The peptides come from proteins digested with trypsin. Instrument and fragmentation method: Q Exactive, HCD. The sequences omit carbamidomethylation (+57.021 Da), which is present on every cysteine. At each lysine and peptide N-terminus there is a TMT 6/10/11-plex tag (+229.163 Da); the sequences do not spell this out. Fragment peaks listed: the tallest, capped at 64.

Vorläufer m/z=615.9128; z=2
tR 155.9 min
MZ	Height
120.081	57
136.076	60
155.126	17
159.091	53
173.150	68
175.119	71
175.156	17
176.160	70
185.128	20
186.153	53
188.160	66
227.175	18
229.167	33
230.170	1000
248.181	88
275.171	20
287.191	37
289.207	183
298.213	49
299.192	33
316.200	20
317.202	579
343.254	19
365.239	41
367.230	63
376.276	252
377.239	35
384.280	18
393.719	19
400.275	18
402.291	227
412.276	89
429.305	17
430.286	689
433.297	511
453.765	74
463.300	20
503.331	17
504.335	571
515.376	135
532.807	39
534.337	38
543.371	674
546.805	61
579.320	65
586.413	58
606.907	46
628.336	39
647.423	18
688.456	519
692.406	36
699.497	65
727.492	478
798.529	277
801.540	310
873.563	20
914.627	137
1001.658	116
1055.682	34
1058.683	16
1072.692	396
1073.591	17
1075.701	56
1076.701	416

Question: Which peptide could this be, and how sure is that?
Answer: SLLALAGK (99%)

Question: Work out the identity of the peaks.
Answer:
376.276 → y1+
433.297 → y2+
504.335 → y3+
688.456 → y5+
801.540 → y6+
914.627 → y7+
317.202 → b1+
430.286 → b2+
543.371 → b3+
727.492 → b5+
798.529 → b6+
412.276 → b2-H2O+
289.207 → a1+
402.291 → a2+
515.376 → a3+
699.497 → a5+
606.907 → prec-H2O++
185.128 → int. LA
227.175 → int. LL
298.213 → int. LLA
230.170 → cleaved tag

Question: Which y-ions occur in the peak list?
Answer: y1, y2, y3, y5, y6 and y7.

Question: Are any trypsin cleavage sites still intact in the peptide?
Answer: None were missed.